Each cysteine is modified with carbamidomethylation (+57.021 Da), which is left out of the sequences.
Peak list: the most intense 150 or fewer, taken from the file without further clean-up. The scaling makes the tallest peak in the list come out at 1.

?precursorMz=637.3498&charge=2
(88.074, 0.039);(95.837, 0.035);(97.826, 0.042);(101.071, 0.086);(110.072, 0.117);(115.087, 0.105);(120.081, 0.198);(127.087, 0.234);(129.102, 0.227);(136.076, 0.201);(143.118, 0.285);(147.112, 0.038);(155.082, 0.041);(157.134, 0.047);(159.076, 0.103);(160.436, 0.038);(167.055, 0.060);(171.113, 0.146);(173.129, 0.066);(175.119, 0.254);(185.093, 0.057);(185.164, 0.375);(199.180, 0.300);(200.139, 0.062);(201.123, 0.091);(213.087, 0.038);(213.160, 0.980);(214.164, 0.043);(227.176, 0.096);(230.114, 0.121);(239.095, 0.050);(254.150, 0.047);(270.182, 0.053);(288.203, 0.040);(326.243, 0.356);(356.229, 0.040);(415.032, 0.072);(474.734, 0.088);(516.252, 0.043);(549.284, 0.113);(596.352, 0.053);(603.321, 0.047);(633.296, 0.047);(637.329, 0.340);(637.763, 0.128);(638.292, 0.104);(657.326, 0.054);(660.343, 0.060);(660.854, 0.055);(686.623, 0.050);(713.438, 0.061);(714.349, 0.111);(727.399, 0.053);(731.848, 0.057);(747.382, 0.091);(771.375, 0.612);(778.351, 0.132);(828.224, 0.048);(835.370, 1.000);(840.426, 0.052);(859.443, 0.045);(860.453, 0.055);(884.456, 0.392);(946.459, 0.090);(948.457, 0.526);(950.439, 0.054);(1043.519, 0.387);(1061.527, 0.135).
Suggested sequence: VLIIGGGDGGM[+15.9949]LR (prob. 99%)
Formula: C54H96N16O17S
Precursor error: -0.8 ppm
Explained intensity: 63%
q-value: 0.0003
Protein: Polyamine aminopropyltransferase 1 (speE1, Q9X6R0)
Position in protein: 78-90
Protein's organism: Pseudomonas aeruginosa
Matched peaks: 143.118 -> int. IG-CO; 171.113 -> int. IG; 175.119 -> y1; 185.164 -> a2; 199.180 -> int. LI-CO; 213.160 -> b2; 214.164 -> b2 isotope; 227.176 -> int. LI; 288.203 -> y2; 326.243 -> b3; 474.734 -> y10++; 549.284 -> y5; 657.326 -> y7-CH4SO; 714.349 -> y8-CH4SO; 771.375 -> y9-CH4SO; 778.351 -> y8; 835.370 -> y9; 884.456 -> y10-CH4SO; 948.457 -> y10; 1043.519 -> y11-H2O; 1061.527 -> y11

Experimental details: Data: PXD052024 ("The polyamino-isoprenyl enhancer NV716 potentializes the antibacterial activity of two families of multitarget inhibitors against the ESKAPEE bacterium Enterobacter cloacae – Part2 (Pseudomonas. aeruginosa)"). Organism(s): Pseudomonas aeruginosa BWHPSA046. The sample: strain: PAO1; material: total cell lysate; extract: streptavidin enrichment of desthiobiotin-clicked proteins. Digested with trypsin. Instrument used: Q Exactive Plus. The peak lists were processed by MaxQuant, which moves fragments of known charge to their 1+ m/z.